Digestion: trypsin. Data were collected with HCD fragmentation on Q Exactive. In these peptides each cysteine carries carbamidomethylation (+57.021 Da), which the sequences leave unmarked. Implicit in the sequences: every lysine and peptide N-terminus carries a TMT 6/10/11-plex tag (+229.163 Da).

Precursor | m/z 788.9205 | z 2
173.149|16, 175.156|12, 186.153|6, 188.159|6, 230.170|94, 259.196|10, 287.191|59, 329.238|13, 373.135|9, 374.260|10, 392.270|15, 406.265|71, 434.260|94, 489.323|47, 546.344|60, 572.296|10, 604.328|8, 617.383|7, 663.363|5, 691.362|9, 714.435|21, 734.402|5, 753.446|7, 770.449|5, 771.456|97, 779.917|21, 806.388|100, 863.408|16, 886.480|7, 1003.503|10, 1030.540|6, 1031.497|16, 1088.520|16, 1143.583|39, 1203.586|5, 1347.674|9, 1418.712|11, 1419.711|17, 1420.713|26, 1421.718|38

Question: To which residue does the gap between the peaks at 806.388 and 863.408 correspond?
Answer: Here the gap is 57.020, a match for glycine (G) with its residue mass of 57.021.

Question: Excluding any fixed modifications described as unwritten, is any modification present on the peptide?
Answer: Yes, oxidation on P3 and oxidation on P11.

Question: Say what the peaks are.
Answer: y2+ 489.323 | y3+ 546.344 | y4+ 617.383 | y5+ 714.435 | y6+ 771.456 | y7+ 886.480 | y9+ 1030.540 | y10+ 1143.583 | y10++ 572.296 | b1+ 287.191 | b2+ 434.260 | b4+ 604.328 | b5+ 691.362 | b6+ 806.388 | b7+ 863.408 | b9+ 1031.497 | b10+ 1088.520 | a1+ 259.196 | a2+ 406.265 | a5+ 663.363 | a9+ 1003.503 | prec-H2O++ 779.917 | int(P(+15.99)GSD) 373.135 | tag ion 230.170

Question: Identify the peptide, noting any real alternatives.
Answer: GFP(+15.99)GSDGPAGP(+15.99)K
Confidence in the match: fairly confident
Other contenders: none close

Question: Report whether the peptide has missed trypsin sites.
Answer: Missed sites: 0.

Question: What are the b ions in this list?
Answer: b1, b2, b4, b5, b6, b7, b9 and b10.

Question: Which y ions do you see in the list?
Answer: y2, y3, y4, y5, y6, y7, y9 and y10.

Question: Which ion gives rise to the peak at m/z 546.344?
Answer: Assignment for m/z 546.344: y3+, i.e. the last 3 residues (GPK), charge 1+.